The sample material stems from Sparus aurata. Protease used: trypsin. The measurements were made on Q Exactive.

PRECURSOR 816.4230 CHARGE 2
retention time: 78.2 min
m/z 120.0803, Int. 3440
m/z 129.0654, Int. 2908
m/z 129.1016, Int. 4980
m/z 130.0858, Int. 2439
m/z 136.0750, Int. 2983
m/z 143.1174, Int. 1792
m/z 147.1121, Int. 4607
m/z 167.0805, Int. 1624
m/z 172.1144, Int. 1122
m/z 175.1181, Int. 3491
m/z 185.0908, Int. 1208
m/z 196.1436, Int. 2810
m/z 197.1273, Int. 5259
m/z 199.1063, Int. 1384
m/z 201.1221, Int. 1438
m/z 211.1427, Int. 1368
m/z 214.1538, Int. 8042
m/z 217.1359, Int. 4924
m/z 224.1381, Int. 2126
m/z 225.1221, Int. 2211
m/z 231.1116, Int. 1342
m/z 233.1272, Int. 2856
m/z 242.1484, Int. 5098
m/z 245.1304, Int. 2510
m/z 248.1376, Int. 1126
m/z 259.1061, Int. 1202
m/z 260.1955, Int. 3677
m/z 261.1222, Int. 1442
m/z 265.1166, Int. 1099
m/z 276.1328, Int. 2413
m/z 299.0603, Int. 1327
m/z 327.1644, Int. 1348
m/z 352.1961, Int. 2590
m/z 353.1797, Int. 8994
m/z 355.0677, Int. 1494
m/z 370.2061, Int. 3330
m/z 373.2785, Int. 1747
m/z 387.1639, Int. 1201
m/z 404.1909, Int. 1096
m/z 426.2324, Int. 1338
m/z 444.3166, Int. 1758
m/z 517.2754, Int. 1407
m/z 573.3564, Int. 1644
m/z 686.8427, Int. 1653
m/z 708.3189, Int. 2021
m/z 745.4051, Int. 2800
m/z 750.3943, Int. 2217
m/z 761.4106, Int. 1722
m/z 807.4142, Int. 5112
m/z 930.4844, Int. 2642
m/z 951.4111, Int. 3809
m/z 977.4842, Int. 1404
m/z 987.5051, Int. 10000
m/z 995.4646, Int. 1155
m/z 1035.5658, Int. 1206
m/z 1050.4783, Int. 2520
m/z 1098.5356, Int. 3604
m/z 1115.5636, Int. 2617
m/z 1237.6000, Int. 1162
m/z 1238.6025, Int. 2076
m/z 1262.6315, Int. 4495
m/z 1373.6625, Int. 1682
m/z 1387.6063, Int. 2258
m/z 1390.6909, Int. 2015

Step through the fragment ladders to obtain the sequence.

The uncharged mass of the precursor at m/z 816.4230 (2+) is 1630.831 Da.

y series, C-terminal residue first, counted from water plus a proton (19.018):
y1 147.1121: +128.0943 = K
y2 260.1955: +113.0834 = L/I
y3 373.2785: +113.0830 = L/I
y4 444.3166: +71.0381 = A
y5 573.3564: +129.0398 = E
y7 745.4051: +172.0487 = a gap that could be D + G
y9 930.4844: +185.0793 = a gap that could be A + N, or G + Q
y10 987.5051: +57.0207 = G
y11 1115.5636: +128.0585 = Q
y12 1262.6315: +147.0679 = F
y13 1390.6909: +128.0594 = Q
The whole peptide (MH+) lies 241.15 above the last y ion, matching a gap that could be L/I + Q

The b ions, taken from the N-terminus, build up from a proton (1.007):
b2 242.1484: +241.1411 = a gap that could be L/I + Q
b3 370.2061: +128.0577 = Q
b4 517.2754: +147.0693 = F

Result: <gap 241.1411>QFQG<gap 185.0793><gap 172.0487>EALLK, incomplete where a mass is shown. L stands for leucine or isoleucine, which have the same mass.

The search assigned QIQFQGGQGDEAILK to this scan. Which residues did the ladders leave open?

241.1411 = QI (calculated 241.143)
185.0793 = GQ (calculated 185.080)
172.0487 = GD (calculated 172.048)
Total: 1630.831 Da calculated, 1630.831 Da from the precursor.

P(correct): 0.99
Marked peaks: 147.1121 (y1), 260.1955 (y2), 373.2785 (y3), 444.3166 (y4), 573.3564 (y5), 745.4051 (y7), 930.4844 (y9), 987.5051 (y10), 1115.5636 (y11), 1262.6315 (y12), 1390.6909 (y13), 242.1484 (b2), 370.2061 (b3), 517.2754 (b4), 129.1016 (y1-H2O), 130.0858 (y1-NH3), 1098.5356 (y11-NH3), 1373.6625 (y13-NH3), 686.8427 (y13-H2O 2+), 224.1381 (b2-H2O), 225.1221 (b2-NH3), 352.1961 (b3-H2O), 353.1797 (b3-NH3), 214.1538 (a2), 807.4142 (precursor-H2O 2+), 248.1376 (QF-CO internal), 276.1328 (QF internal), 404.1909 (QFQ internal), 120.0803 (imm(F))